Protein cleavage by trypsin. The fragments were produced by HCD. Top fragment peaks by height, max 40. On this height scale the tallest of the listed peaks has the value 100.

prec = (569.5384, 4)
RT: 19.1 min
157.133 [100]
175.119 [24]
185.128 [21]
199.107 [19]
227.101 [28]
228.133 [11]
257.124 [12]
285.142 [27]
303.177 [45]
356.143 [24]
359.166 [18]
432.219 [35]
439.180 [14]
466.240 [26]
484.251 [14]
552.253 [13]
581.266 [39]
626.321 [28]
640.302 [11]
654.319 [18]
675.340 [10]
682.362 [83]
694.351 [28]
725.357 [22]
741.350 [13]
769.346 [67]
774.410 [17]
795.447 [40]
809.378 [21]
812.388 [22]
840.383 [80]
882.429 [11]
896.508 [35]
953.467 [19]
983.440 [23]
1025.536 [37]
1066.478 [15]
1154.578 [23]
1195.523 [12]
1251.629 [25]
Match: ALDSRPPSEAPEETLLHEQR
Assignment confidence: secure, 99%
PTMs: none
Monoisotopic mass: 2274.1240 Da
Bond coverage: 11 of 19
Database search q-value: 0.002
Order not fixed by the main ion series: A1-L2, D3-E9, E13-T14
Peaks accounted for:
ion	m/z
a2+	157.13
y1+	175.12
b2+	185.13
PE-CO internal	199.11
PE internal	227.10
y4++	285.14
y2+	303.18
PEE internal	356.14
DSR internal	359.17
y3+	432.22
y4-NH3+	552.25
y10++	626.32
y5+	682.36
y6+	795.45
b9+	953.47
y8+	1025.54
y9+	1154.58
y10+	1251.63